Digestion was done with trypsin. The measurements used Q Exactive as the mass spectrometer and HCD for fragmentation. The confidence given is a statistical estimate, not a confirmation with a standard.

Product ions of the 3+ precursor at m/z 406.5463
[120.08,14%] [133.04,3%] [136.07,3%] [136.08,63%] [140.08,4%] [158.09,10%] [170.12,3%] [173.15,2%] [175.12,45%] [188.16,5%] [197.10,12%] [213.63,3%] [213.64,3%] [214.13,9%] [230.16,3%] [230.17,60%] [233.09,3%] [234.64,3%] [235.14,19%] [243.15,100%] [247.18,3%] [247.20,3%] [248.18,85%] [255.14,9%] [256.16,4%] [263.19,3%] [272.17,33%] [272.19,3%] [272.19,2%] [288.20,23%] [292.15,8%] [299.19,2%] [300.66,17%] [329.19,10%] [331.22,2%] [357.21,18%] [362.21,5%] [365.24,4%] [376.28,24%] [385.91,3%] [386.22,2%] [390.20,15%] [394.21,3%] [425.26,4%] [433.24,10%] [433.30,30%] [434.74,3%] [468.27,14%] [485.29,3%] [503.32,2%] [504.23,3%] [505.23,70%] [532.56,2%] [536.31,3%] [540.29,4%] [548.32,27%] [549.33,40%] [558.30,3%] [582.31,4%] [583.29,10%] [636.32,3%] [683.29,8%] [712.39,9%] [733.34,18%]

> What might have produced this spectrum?
[+229.1629]-C[+57.0215]DLN[+0.9840]GRPR
Probability correct: 0.99

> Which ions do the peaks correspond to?
175.12 y_1, 272.17 y_2, 485.29 y_4, 243.15 y_4^2, 300.66 y_5^2, 357.21 y_6^2, 390.20 b_1, 505.23 b_2, 733.34 b_4, 158.09 y_1-17, 255.14 y_2-17, 468.27 y_4-17, 234.64 y_4-17^2, 583.29 y_5-17, 292.15 y_5-17^2, 362.21 a_1, 214.13 internal GR, 133.04 immonium C(cam), 230.17 whole tag

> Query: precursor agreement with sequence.
Referenced to the computed m/z of 406.5468, the error is -1.2 ppm.

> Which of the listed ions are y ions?
y1, y2, y4, y5 and y6.

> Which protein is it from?
Protein OS-9 (OS9, Q13438), residues 181 to 188.

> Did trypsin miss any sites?
There are none.